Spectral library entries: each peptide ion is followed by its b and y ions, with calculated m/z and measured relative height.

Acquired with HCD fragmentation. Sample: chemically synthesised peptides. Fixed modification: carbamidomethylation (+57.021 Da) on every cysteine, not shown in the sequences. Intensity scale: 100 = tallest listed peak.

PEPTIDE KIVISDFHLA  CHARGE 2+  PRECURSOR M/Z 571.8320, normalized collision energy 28
203.14 17 y2
242.19 21 b2
340.20 20 y3
341.25 18 b3
454.34 11 b4
470.77 100 b8++
487.27 23 y4
527.31 41 b9++
541.37 1 b5
602.29 6 y5
656.40 17 b6
689.33 29 y6
802.41 36 y7
803.47 22 b7
901.48 80 y8
940.53 21 b8
1014.56 26 y9

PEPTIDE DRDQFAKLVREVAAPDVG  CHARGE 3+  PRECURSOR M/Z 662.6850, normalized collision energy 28
175.11 8 y2
387.19 12 y4
458.22 2 y5
615.34 1 b10++
662.88 6 y13++
679.86 1 b11++
729.40 4 b12++
733.33 2 b6
764.92 15 b13++
800.43 67 b14++
848.96 4 b15++
861.42 1 b7
906.47 100 b16++

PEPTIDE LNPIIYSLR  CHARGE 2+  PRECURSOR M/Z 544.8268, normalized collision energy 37
175.12 13 y1
228.13 23 b2
288.20 2 y2
325.19 5 b3
375.24 11 y3
431.26 11 y7++
538.30 45 y4
651.38 100 y5
764.47 32 y6
861.52 82 y7
975.56 3 y8

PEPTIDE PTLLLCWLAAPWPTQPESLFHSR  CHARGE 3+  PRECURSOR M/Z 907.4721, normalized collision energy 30
175.12 7 y1
199.11 11 b2
262.15 2 y2
312.19 16 b3
399.21 7 y3
425.28 16 b4
486.75 11 y8++
538.36 9 b5
546.28 10 y4
649.83 40 y11++
698.39 9 b6
746.39 12 y6
791.39 17 y13++
826.91 9 y14++
875.44 4 y7
884.47 16 b7
972.49 100 y8
997.55 10 b8
1068.59 13 b9
1100.55 11 y9
1139.63 14 b10
1201.60 12 y10
1298.65 63 y11
1484.73 4 y12
1581.78 11 y13

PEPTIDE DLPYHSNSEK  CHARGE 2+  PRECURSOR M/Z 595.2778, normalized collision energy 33
147.11 15 y1
229.12 7 b2
326.17 4 b3
351.16 14 y6++
363.19 2 y3
432.70 7 y7++
477.23 4 y4
481.22 100 y8++
537.76 7 y9++
564.26 17 y5
626.29 1 b5
701.32 33 y6
713.33 1 b6
864.38 16 y7
961.44 35 y8

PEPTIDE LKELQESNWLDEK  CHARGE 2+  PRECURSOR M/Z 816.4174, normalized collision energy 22
147.11 18 y1
242.19 52 b2
276.16 100 y2
371.23 43 b3
391.18 24 y3
484.31 28 b4
504.27 27 y4
612.37 19 b5
690.35 13 y5
741.41 23 b6
743.36 11 b12++
759.88 30 y12++
804.39 14 y6
891.42 39 y7
1020.46 49 y8
1128.57 10 b9
1148.52 48 y9
1241.65 31 b10
1261.61 43 y10
1356.68 77 b11
1390.65 70 y11
1485.72 15 b12

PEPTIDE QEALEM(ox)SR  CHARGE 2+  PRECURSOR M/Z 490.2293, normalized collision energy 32
175.12 29 y1
258.11 17 b2
262.15 18 y2
326.16 14 y5++
329.15 6 b3
361.68 5 y6++
409.19 29 y3
538.23 100 y4
651.31 45 y5
722.35 63 y6
851.39 6 y7

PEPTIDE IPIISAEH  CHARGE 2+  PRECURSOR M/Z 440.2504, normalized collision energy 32
156.08 69 y1
211.14 54 b2
285.12 15 y2
324.23 11 b3
356.16 14 y3
383.71 58 y7++
443.19 47 y4
556.27 100 y5
669.36 37 y6
766.41 15 y7

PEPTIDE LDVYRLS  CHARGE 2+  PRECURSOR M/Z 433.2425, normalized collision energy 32
106.05 2 y1
219.13 3 y2
229.12 28 b2
324.18 1 b5++
328.19 2 b3
375.24 11 y3
538.30 54 y4
637.37 87 y5
647.35 6 b5
752.39 100 y6

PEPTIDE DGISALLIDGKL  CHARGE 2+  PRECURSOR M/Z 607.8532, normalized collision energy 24
132.10 10 y1
173.06 6 b2
260.20 5 y2
286.14 58 b3
317.22 20 y3
373.17 21 b4
386.25 1 y7++
432.25 49 y4
444.21 17 b5
465.29 3 y9++
521.83 7 y10++
542.31 3 b11++
545.33 45 y5
557.29 27 b6
658.41 43 y6
670.38 23 b7
771.50 35 y7
783.46 10 b8
842.53 25 y8
898.49 3 b9
929.57 100 y9
955.51 1 b10
1042.65 2 y10
1083.60 3 b11

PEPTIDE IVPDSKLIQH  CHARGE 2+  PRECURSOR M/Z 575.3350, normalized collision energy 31
156.08 22 y1
213.16 11 b2
284.14 2 y2
363.22 4 y6++
397.22 3 y3
420.73 2 y7++
469.26 100 y8++
510.30 2 y4
518.79 4 y9++
638.40 1 y5
725.43 6 y6
840.46 4 y7
937.51 31 y8

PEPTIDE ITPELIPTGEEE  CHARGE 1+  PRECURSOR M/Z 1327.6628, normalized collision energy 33
148.06 2 y1
215.14 4 b2
277.10 9 y2
312.19 8 b3
406.15 2 y3
441.23 27 b4
463.17 5 y4
554.32 27 b5
564.21 7 y5
661.27 100 y6
667.40 6 b6
774.35 7 y7
1113.53 2 y10

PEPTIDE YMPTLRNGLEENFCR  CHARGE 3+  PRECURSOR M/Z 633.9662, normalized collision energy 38
175.12 21 y1
295.11 3 b2
335.15 7 y2
482.22 8 y3
596.26 18 y4
647.80 5 y10++
704.34 15 y11++
725.30 16 y5
754.87 32 y12++
803.39 100 y13++
854.35 12 y6
868.91 4 y14++
967.43 3 y7
1024.45 6 y8
1138.49 10 y9